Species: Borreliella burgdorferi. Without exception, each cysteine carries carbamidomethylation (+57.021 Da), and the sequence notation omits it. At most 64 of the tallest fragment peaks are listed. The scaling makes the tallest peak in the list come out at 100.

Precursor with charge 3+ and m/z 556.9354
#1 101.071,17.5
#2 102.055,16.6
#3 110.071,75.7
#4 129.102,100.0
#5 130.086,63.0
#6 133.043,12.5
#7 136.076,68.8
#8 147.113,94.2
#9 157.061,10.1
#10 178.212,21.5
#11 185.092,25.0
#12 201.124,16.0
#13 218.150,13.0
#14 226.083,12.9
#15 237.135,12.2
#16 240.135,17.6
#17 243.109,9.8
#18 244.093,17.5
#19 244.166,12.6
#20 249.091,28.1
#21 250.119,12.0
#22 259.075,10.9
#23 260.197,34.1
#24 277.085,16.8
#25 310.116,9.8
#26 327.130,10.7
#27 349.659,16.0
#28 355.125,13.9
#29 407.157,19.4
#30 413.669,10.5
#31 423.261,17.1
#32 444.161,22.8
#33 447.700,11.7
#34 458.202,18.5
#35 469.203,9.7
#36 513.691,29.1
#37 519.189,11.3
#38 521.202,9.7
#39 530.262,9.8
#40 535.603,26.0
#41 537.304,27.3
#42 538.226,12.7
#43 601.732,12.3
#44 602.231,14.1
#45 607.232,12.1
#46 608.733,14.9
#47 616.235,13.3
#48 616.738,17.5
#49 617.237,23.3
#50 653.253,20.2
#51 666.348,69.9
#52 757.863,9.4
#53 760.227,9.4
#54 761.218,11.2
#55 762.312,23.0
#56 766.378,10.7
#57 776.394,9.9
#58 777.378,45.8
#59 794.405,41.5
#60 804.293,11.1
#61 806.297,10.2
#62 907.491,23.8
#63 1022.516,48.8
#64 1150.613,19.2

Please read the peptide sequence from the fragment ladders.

The precursor's neutral mass is 1667.784 Da, given m/z 556.9354 and charge 3+.

The y-ion series, read from the C-terminus, with a start of 19.018 (water plus a proton):
y1 147.113: +128.095 = K
y2 260.197: +113.084 = L/I
y3 423.261: +163.064 = Y
y4 537.304: +114.043 = N
y5 666.348: +129.044 = E
y6 794.405: +128.057 = Q
y7 907.491: +113.086 = L/I
y8 1022.516: +115.025 = D
y9 1150.613: +128.097 = K
Step from the final y ion to the whole peptide (MH+): 518.18 = a gap (residues unknown)

b series from the N-terminal end, starting value H+ (1.007):
b2 277.085: +276.078 = a gap, perhaps E + M(+15.99)
b4 519.189: +242.104 = a gap, perhaps N + Q
b6 762.312: +243.123 = a gap, perhaps D + K, or R + S

Sequence with mass gaps: [gap 276.078][gap 242.104]KDLQENYLK. I and L are not distinguished.

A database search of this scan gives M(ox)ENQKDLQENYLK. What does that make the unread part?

M(ox)E weighs 276.078, for the gap of 276.078.
NQ weighs 242.102, for the gap of 242.104.
The peptide's calculated mass is 1667.782 Da.

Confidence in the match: 0.99
Matched peaks: [(101.071, "Imm-Q"), (102.055, "Imm-E"), (129.102, "y1-H2O"), (130.086, "y1-NH3"), (136.076, "Imm-Y"), (147.113, "y1"), (226.083, "internal-EN-H2O"), (243.109, "internal-NQ"), (244.093, "internal-EN"), (249.091, "a2"), (259.075, "b2-H2O"), (260.197, "y2"), (277.085, "b2"), (327.130, "b3-CH4SO"), (407.157, "internal-ENY"), (423.261, "y3"), (519.189, "b4"), (535.603, "p-CH4SO+++"), (537.304, "y4"), (666.348, "y5"), (762.312, "b6"), (776.394, "y6-H2O"), (777.378, "y6-NH3"), (794.405, "y6"), (907.491, "y7"), (1022.516, "y8"), (1150.613, "y9")]